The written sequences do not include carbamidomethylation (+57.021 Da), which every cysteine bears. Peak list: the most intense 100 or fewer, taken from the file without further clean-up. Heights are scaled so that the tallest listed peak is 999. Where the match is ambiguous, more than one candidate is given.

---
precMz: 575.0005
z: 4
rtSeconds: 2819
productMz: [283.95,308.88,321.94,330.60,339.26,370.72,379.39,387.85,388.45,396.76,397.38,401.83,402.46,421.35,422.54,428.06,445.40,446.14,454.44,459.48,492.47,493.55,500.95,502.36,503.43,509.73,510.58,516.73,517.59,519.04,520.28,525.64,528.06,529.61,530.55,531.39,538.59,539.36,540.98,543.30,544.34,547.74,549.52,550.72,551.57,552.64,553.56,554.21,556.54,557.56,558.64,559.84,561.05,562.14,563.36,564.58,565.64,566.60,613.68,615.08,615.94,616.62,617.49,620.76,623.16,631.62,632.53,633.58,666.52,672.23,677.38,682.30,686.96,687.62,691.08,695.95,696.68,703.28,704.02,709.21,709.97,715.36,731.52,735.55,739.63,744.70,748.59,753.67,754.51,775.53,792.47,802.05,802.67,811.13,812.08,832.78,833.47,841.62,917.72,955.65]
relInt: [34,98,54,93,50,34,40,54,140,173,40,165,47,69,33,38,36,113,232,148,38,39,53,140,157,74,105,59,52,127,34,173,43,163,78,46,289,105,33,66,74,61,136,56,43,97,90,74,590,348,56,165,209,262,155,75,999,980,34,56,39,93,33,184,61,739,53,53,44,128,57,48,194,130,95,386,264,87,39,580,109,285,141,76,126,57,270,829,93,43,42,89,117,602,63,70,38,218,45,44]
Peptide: GPEHQQDDEDNDDADIDLKK [99%]
PTMs: none
Elemental formula: C92H141N27O42
Monoisotopic mass: 2295.9727 Da
Matched intensity: 31%
Backbone bonds with an ion: 11 of 19
Source protein: Centromere-binding protein 1 (CBF1, P17106)
Protein positions: 178-197
Measured neutral mass: 2295.973 Da
Peaks accounted for:
  308.88 y5++
  388.45 y3
  396.76 b7++
  401.83 y7++
  454.44 b8++
  459.48 y8++
  503.43 y4
  631.62 y11++
  672.23 y17+++
  677.38 b6
  691.08 b12++
  695.95 y12++
  731.52 y6
  748.59 b13++
  753.67 y13++
  792.47 b7
  811.13 y14++
  841.62 b15++

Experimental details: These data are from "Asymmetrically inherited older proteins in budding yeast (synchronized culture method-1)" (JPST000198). Taxon: Saccharomyces cerevisiae. The sample: material: mother cells; treatment: alpha-factor synchronization; time: one cell cycle after G1 release; fraction: fraction 2. Enzyme used for proteolysis: trypsin. The spectra were recorded on LTQ Orbitrap. Fragment m/z values are accurate only to about 0.5.